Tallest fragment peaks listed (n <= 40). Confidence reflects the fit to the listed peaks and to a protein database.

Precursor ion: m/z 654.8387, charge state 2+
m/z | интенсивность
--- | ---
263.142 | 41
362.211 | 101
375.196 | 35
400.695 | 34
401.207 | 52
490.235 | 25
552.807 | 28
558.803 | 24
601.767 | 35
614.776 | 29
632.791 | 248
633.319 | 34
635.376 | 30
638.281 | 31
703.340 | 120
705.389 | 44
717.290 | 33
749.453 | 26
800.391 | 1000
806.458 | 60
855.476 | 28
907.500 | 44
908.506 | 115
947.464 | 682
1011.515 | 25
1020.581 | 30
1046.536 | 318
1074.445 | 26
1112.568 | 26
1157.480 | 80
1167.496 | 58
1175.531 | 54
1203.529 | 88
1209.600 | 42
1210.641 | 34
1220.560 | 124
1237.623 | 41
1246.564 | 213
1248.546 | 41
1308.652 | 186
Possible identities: {"VYVFPNVDAER": "high, 99%"}
Mods: none; Formula: C60H89N15O18; Explained intensity: 56%; Bond coverage: 7 of 10; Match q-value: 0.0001; Measured neutral mass: 1307.663 Da; Order not shown by the fragments: N6-V7, A9-R11
Labelled peaks: 263.142 [b2]; 362.211 [b3]; 375.196 [y3]; 400.695 [y7²⁺]; 490.235 [y4]; 703.340 [y6]; 800.391 [y7]; 947.464 [y8]; 1046.536 [y9]; 1209.600 [y10]

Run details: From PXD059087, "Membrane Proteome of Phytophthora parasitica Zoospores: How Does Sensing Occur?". This sample is of Phytophthora nicotianae origin. Sample details: material: zoospore flagella membrane fraction; time: zoospore stage; medium: V8 liquid medium, then 2% water agar for 7 days, zoospores released in water; extract: membrane-enriched (Mem-PER), SDS-PAGE gel band in-gel tryptic digest. Digestion: trypsin. Instrument = timsTOF Pro.